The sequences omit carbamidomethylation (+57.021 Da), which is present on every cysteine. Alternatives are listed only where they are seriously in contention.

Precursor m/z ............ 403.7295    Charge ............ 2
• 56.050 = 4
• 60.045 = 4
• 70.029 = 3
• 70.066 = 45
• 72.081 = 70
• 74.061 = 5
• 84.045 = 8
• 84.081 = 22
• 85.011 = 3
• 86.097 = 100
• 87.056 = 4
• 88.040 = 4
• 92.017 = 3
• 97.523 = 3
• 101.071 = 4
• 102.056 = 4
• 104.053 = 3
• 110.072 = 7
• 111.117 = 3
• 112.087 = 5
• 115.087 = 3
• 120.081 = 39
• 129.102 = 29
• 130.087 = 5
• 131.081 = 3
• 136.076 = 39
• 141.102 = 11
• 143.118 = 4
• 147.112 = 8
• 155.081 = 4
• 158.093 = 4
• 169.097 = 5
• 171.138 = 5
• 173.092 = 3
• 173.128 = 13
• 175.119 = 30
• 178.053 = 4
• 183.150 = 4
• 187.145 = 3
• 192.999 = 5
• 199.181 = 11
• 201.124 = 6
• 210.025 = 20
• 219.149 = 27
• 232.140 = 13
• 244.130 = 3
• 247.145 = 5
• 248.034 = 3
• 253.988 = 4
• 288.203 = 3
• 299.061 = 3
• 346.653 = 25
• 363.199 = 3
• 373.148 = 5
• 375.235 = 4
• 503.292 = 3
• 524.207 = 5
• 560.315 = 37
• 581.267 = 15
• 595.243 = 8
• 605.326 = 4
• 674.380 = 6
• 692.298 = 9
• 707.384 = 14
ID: VFGQTVR (0.95)
Formula: C36H59N11O10
Calculated monoisotopic mass: 805.4446 Da
Backbone bonds with an ion: 5 of 6
Observed mass: 805.444 Da
Matched peaks:
72.08 → immonium V
74.06 → immonium T
84.05 → immonium Q-NH3
101.07 → immonium Q
112.09 → immonium R-NH3
120.08 → immonium F
158.09 → y1-NH3
175.12 → y1
219.15 → a2
247.15 → b2
375.24 → y3
503.29 → y4
560.32 → y5
707.38 → y6

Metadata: Taxon: Arabidopsis thaliana. Recorded for this sample: material: seedlings, GFP immunoprecipitate. The sample was digested using trypsin. Instrument | Q Exactive Plus.